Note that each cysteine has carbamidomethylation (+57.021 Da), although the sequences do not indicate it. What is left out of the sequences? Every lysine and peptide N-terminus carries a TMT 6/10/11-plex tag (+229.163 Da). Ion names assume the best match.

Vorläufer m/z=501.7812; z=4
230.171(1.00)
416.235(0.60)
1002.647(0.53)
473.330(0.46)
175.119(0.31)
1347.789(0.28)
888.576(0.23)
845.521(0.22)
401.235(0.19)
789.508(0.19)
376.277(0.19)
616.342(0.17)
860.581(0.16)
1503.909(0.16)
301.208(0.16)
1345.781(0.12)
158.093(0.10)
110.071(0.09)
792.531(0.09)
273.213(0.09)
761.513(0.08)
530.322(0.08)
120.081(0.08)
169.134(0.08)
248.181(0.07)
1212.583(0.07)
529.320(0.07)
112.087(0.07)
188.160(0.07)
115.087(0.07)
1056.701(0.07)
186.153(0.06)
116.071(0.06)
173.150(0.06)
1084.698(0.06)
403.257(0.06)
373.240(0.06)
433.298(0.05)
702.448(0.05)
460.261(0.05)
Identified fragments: 175.12 -> y1, 792.53 -> y4, 401.24 -> b2, 1212.58 -> b9, 158.09 -> y1-NH3, 373.24 -> a2, 112.09 -> immonium R-NH3, 120.08 -> immonium F, 230.17 -> whole tag
Potential peptides:
1. GNPEEARNDFLKR, good, 90%
Modifications: only the fixed ones
Calculated monoisotopic mass: 2003.0954 Da
Precursor error: +0.1 ppm
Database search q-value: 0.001
Source protein: Dehydrogenase/reductase SDR family member 6 (BDH2, Q9BUT1)
Location: 193-205
Taxon: Homo sapiens
Precursor neutral mass: 2003.096 Da
Order not fixed by the main ion series: G1-N2, P3-D9, F10-K12

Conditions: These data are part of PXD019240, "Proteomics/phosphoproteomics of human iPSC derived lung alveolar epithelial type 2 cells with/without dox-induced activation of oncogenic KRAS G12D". Material from Homo sapiens was analysed. The protease here was trypsin. Acquisition instrument: Q Exactive HF-X. Fragments with a clear isotope pattern were recalculated as singly charged ions.